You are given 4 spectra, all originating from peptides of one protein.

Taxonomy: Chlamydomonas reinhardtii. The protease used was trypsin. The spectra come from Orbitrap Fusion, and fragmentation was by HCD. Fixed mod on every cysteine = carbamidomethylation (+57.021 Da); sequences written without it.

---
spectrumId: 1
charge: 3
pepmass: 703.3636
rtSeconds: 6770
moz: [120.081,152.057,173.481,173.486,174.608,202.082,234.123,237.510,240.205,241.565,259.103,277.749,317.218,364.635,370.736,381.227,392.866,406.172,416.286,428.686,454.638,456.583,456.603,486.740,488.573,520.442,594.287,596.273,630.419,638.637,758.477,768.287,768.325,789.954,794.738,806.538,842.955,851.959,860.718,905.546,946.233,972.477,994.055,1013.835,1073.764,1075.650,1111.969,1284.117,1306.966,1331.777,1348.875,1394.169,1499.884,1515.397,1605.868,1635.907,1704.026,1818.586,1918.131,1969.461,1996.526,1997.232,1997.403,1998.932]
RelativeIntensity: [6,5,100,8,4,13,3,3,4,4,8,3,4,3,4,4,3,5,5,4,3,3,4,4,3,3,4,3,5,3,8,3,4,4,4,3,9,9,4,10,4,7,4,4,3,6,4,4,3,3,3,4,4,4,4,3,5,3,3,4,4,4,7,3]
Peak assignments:
ion	m/z
y3 +GLK	317.218
y4 +V	416.286
y6 +TI	630.419
y7 +Q	758.477
y8 +F	905.546
y10 +GL	1075.650
y16	1605.868
y17 2+ +P	851.959
b2 +NS	202.082
b3 +G	259.103
b4 +F	406.172
y7-H2O 2+	370.736
y17-H2O 2+	842.955
Imm-F	120.081
What it could be:
* NSGFPGSNNGTGLFQTIVGLK	confident, 99%

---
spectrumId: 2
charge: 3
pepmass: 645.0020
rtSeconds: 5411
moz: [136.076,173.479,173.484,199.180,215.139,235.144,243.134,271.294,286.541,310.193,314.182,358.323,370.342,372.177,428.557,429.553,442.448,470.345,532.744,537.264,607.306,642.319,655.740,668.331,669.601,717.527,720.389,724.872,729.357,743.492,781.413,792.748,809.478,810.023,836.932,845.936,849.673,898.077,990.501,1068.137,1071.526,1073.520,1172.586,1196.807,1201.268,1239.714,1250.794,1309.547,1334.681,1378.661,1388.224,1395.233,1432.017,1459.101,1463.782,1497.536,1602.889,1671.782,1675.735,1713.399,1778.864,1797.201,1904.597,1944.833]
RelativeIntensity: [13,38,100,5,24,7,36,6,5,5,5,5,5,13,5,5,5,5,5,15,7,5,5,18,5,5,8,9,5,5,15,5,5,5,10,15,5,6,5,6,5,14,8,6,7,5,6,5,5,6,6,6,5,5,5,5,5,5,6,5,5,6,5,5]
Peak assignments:
ion	m/z
y6	607.306
y7 +L	720.389
y10 +ESH	1073.520
y10 2+	537.264
y11 +V	1172.586
y12 2+ +Y	668.331
y13 2+ +I	724.872
y14 2+ +L	781.413
y15 2+ +E	845.936
b2 +LE	243.134
b3 +E	372.177
y15-H2O 2+	836.932
a2	215.139
Imm-Y	136.076
What it could be:
* LEELIYVESHLSNTSAK	confident, 99%

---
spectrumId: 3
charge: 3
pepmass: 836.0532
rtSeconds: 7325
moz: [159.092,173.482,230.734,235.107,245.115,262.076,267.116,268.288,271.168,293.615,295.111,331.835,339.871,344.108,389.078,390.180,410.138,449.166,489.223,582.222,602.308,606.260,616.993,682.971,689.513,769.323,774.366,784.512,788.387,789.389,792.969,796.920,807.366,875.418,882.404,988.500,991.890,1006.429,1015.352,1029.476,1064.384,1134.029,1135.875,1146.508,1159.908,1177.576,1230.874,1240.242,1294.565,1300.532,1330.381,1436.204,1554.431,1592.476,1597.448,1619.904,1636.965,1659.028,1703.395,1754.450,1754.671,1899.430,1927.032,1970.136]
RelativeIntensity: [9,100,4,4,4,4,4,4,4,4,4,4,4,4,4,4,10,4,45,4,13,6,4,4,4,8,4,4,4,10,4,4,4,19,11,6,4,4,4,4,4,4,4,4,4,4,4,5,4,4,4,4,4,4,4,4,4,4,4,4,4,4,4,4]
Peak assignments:
ion	m/z
y4	489.223
y4 2+	245.115
y5 +I	602.308
y6 +W	788.387
y7 +S	875.418
y8 +I	988.500
b2 +M[Oxidation]F	295.111
b3 +D	410.138
b5 +PV	606.260
b6 +Y	769.323
b7 +L	882.404
b8 +F	1029.476
a2	267.116
internal-FDEG	449.166
Imm-W	159.092
What it could be:
* M[Oxidation]FDPVYLFDEGSTISWIPCGR	confident, 99%

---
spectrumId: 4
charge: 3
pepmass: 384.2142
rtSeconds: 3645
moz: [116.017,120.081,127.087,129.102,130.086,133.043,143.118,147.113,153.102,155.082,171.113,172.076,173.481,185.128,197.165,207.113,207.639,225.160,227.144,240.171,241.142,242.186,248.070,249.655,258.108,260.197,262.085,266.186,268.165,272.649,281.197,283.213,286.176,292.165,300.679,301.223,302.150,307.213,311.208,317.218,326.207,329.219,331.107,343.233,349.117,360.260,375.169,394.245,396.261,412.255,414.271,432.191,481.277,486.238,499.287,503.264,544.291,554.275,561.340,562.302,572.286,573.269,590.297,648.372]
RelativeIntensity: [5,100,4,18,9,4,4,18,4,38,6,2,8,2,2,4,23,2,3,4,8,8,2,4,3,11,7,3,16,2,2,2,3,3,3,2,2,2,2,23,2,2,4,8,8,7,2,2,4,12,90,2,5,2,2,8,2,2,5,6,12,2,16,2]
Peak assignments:
ion	m/z
y1 +K	147.113
y2 +I	260.197
y3 +G	317.218
y4 +P	414.271
y4 2+	207.639
y5 +F	561.340
y6 +S	648.372
b2 +KL	242.186
b3 +T	343.233
b4 +C	503.264
b5 +S	590.297
y1-H2O	129.102
y1-NH3	130.086
y4-H2O	396.261
b2-NH3	225.160
b3-NH3	326.207
b4-NH3	486.238
b5-H2O	572.286
b5-NH3	573.269
a5	562.302
internal-PG-CO	127.087
internal-GI-CO	143.118
internal-PG	155.082
internal-GI	171.113
internal-CS	248.070
internal-TC	262.085
internal-PGI	268.165
internal-FPG	302.150
internal-TCS-H2O	331.107
internal-TCS	349.117
internal-LTC	375.169
Imm-F	120.081
Imm-C(cam)	133.043
What it could be:
* KLTCSFPGIK	confident, 99%

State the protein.
Phosphoribulokinase, chloroplastic (PRKA, P19824).

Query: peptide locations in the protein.
MFDPVYLFDEGSTISWIPCGR (256-276), KLTCSFPGIK (277-286), LEELIYVESHLSNTSAK (311-327), NSGFPGSNNGTGLFQTIVGLK (339-359).

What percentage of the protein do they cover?
In residues: 69 of 375, or 18%.